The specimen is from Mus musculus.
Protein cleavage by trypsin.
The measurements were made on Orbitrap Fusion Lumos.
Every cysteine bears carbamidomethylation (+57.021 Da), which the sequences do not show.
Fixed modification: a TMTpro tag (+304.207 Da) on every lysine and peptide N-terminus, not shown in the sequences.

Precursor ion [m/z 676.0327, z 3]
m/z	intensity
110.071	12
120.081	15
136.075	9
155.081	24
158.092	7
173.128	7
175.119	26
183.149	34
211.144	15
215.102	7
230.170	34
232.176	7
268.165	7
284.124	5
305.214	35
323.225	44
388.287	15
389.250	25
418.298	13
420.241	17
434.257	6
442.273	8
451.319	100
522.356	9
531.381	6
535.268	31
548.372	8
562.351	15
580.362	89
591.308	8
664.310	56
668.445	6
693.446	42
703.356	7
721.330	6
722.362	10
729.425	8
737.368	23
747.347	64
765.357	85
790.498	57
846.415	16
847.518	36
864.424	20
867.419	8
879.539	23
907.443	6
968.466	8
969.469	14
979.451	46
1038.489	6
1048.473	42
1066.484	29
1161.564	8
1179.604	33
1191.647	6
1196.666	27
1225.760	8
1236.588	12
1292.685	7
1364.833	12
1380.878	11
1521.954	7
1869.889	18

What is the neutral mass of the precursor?
Multiplying (m/z − 1.00728) by 3 gives a neutral mass of 2025.076 Da.

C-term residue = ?
K (lysine).

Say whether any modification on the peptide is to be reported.
No, there is none to report.

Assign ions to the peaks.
{"451.319": "y1", "580.362": "y2", "693.446": "y3", "790.498": "y4", "847.518": "y5", "420.241": "b1", "535.268": "b2", "664.310": "b3", "765.357": "b4", "864.424": "b5", "979.451": "b6", "1066.484": "b7", "1236.588": "b9", "562.351": "y2-18", "747.347": "b4-18", "846.415": "b5-18", "1048.473": "b7-18", "1161.564": "b8-18", "1038.489": "a7", "155.081": "int. GP", "183.149": "int. PL-28", "211.144": "int. PL", "215.102": "int. VD", "268.165": "int. LGP", "305.214": "tag ion"}

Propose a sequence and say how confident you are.
#1 DDETVDSLGPLEK, 0.99